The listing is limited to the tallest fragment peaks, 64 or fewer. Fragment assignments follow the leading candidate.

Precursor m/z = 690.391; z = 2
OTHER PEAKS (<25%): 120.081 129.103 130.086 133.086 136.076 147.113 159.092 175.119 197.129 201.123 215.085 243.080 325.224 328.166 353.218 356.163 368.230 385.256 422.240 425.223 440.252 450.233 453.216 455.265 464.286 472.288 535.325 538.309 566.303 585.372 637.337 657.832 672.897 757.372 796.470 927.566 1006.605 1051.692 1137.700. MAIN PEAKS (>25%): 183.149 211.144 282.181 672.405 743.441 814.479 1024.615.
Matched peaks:
175.119 → y1 +R
385.256 → y3 +PI
472.288 → y4 +S
585.372 → y5 +I
672.405 → y6 +S
743.441 → y7 +A
814.479 → y8 +A
927.566 → y9 +L
464.286 → y9^2+
1024.615 → y10 +P
1137.700 → y11 +I
243.080 → b2 +C[+39.9949]V
356.163 → b3 +I
453.216 → b4 +P
566.303 → b5 +L
637.337 → b6 +A
368.230 → y3-NH3
455.265 → y4-NH3
796.470 → y8-H2O
1006.605 → y10-H2O
215.085 → a2
328.166 → a3
425.223 → a4
538.309 → a5
183.149 → IP-CO internal
201.123 → SI internal
211.144 → IP internal
282.181 → PLA internal
353.218 → PLAA internal
440.252 → PLAAS internal
Shortlist: {"C[+39.9949]VIPLAASISPIR": "fair"}

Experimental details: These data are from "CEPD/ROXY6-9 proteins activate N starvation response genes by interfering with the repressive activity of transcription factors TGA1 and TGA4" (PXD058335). This sample is of Arabidopsis thaliana origin. Sample conditions: strain: Col-0; material: root; treatment: biotin 150 µM, 1 h; extract: streptavidin pull-down of biotinylated proteins. Digestion enzyme: trypsin. For these measurements the instrument was Q Exactive HF. These are deconvoluted peaks, so an ion of higher charge, the precursor included, can appear at its 1+ m/z.